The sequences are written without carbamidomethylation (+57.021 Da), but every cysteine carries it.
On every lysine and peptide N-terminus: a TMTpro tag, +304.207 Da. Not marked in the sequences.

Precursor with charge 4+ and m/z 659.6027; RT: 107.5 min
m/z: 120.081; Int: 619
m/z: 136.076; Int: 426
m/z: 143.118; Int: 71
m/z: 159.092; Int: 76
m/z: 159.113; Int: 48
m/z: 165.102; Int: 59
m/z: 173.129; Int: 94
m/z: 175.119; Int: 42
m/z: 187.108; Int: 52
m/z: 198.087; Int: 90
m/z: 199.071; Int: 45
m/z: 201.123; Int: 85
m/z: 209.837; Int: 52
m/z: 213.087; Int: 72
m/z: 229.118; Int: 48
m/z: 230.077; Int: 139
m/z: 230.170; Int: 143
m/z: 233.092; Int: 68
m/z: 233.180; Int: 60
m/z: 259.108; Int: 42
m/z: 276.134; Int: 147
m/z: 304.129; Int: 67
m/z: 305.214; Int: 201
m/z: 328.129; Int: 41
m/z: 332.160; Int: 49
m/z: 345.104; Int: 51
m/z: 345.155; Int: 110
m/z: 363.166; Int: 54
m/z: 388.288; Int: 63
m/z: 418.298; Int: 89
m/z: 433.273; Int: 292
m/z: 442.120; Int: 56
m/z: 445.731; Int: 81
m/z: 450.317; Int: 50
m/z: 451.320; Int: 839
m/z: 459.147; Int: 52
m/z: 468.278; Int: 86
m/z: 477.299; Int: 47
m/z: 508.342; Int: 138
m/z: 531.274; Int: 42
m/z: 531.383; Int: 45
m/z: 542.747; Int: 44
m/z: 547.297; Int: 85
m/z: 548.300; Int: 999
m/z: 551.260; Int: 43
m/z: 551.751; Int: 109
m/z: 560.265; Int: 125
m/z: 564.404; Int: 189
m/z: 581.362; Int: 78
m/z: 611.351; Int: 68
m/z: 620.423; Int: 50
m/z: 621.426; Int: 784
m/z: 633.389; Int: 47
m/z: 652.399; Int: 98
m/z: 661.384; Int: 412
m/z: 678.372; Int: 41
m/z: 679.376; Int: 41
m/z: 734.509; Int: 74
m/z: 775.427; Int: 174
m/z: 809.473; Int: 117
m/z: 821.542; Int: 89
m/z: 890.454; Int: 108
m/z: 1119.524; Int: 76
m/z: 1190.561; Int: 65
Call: QDLNDNDAYSVFQSIGLK (secure, 99%)
Mods: only the fixed ones; Formula: C104[13C]14H185N25[15N]4O38; Theoretical neutral mass: 2634.3786 Da; Precursor mass error: +1.2 ppm; Share of listed intensity explained: 71%; Backbone bonds with an ion: 12 of 17; Measured neutral mass: 2634.382 Da; Residues the ladder does not order: N6-D7, Y9-Q13
Peaks accounted for:
m/z: 120.081; Int: 619 <Imm-F>
m/z: 136.076; Int: 426 <Imm-Y>
m/z: 143.118; Int: 71 <?>
m/z: 159.092; Int: 76 <?>
m/z: 159.113; Int: 48 <int SV-CO>
m/z: 165.102; Int: 59 <?>
m/z: 173.129; Int: 94 <int SI-CO>
m/z: 175.119; Int: 42 <?>
m/z: 187.108; Int: 52 <int SV>
m/z: 198.087; Int: 90 <?>
m/z: 199.071; Int: 45 <?>
m/z: 201.123; Int: 85 <int SI>
m/z: 209.837; Int: 52 <?>
m/z: 213.087; Int: 72 <?>
m/z: 229.118; Int: 48 <int DL>
m/z: 230.077; Int: 139 <int ND>
m/z: 230.170; Int: 143 <?>
m/z: 233.092; Int: 68 <?>
m/z: 233.180; Int: 60 <?>
m/z: 259.108; Int: 42 <?>
m/z: 276.134; Int: 147 <int FQ>
m/z: 304.129; Int: 67 <?>
m/z: 305.214; Int: 201 <intact tag>
m/z: 328.129; Int: 41 <?>
m/z: 332.160; Int: 49 <?>
m/z: 345.104; Int: 51 <int DND>
m/z: 345.155; Int: 110 <int FQS-H2O>
m/z: 363.166; Int: 54 <int FQS>
m/z: 388.288; Int: 63 <?>
m/z: 418.298; Int: 89 <?>
m/z: 433.273; Int: 292 <b1>
m/z: 442.120; Int: 56 <?>
m/z: 445.731; Int: 81 <?>
m/z: 450.317; Int: 50 <?>
m/z: 451.320; Int: 839 <y1>
m/z: 459.147; Int: 52 <int NDND>
m/z: 468.278; Int: 86 <?>
m/z: 477.299; Int: 47 <?>
m/z: 508.342; Int: 138 <?>
m/z: 531.274; Int: 42 <b2-NH3>
m/z: 531.383; Int: 45 <?>
m/z: 542.747; Int: 44 <?>
m/z: 547.297; Int: 85 <?>
m/z: 548.300; Int: 999 <b2>
m/z: 551.260; Int: 43 <?>
m/z: 551.751; Int: 109 <?>
m/z: 560.265; Int: 125 <?>
m/z: 564.404; Int: 189 <y2>
m/z: 581.362; Int: 78 <?>
m/z: 611.351; Int: 68 <?>
m/z: 620.423; Int: 50 <?>
m/z: 621.426; Int: 784 <y3>
m/z: 633.389; Int: 47 <a3>
m/z: 652.399; Int: 98 <?>
m/z: 661.384; Int: 412 <b3>
m/z: 678.372; Int: 41 <?>
m/z: 679.376; Int: 41 <?>
m/z: 734.509; Int: 74 <y4>
m/z: 775.427; Int: 174 <b4>
m/z: 809.473; Int: 117 <?>
m/z: 821.542; Int: 89 <y5>
m/z: 890.454; Int: 108 <b5>
m/z: 1119.524; Int: 76 <b7>
m/z: 1190.561; Int: 65 <b8>

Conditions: Species sampled: Rattus norvegicus. Experimental condition: strain: Wistar (RjHan:WI), male; material: liver; fraction: 2. Proteins were subjected to digestion with trypsin. Instrument: Q Exactive HF; fragmentation: HCD.